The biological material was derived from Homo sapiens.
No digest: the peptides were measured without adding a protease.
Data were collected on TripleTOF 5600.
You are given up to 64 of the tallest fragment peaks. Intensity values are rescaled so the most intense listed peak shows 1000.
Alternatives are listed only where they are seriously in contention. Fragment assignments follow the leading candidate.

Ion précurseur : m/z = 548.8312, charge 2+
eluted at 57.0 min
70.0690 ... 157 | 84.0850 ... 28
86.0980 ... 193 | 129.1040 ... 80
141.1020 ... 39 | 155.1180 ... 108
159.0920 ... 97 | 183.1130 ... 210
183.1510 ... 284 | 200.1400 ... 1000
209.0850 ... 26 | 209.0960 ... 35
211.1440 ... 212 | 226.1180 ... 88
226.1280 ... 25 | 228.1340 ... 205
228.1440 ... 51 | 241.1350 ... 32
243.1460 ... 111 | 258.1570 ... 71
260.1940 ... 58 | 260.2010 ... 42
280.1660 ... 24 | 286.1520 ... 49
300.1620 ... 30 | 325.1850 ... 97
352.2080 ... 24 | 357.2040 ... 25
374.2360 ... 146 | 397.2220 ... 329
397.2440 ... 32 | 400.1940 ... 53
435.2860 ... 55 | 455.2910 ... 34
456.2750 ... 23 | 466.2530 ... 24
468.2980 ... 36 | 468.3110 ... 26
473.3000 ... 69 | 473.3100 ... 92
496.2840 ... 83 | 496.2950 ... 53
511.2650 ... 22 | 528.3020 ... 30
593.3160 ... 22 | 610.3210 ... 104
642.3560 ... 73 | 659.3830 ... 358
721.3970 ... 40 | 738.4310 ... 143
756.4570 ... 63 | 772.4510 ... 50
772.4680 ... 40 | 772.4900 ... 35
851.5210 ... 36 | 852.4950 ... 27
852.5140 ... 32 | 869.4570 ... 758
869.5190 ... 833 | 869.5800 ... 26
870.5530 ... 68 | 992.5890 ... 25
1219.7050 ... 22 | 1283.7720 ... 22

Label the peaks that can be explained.
260.1940 y2; 374.2360 y3; 473.3100 y4; 659.3830 y5; 772.4680 y6; 869.5190 y7; 228.1340 b2; 325.1850 b3; 357.2040 y3-17; 456.2750 y4-17; 642.3560 y5-17; 852.4950 y7-17; 200.1400 a2; 211.1440 internal LP; 243.1460 internal NK; 258.1570 internal WV-28; 286.1520 internal WV; 397.2220 internal PIW; 400.1940 internal WVN; 86.0980 L/I immonium; 159.0920 W immonium

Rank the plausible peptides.
NLPIWVNKL (0.99)

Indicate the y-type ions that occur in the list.
y2, y3, y4, y5, y6 and y7.